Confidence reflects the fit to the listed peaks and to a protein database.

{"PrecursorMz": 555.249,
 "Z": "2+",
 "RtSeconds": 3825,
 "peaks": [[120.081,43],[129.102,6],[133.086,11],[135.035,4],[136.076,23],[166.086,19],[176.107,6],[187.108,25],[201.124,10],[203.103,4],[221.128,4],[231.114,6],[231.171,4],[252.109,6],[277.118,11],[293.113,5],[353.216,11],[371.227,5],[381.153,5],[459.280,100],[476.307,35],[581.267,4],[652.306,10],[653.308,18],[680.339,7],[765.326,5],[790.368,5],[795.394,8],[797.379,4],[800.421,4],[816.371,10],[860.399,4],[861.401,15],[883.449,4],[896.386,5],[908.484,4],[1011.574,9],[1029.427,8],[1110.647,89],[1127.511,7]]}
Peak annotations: imm. F = 120.081 | imm. Y = 136.076 | y_1 = 166.086 | y_2-H2O = 277.118 | b_6 = 652.306 | b_2 = 252.109 | b_3 = 381.153 | b_5 = 581.267
Sequence: NHETVAYEF, probability 99%
Calculated monoisotopic mass: 1108.4825 Da
Share of listed intensity explained: 22%
Bond coverage: 5 of 8
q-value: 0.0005
From protein: Vacuolar protein sorting-associated protein 35 (VPS35, Q96QK1)
Position in protein: 598-606
Taxon: Homo sapiens
Observed mass: 1108.483 Da

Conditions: Sample from Homo sapiens. Recorded for this sample: material: primary tumor tissue (colon); clinical group: colorectal adenocarcinoma; extract: HLA class I peptides (W6/32 immunoprecipitation). Enzyme field: none; sample not digested. Data were collected on Orbitrap Ascend.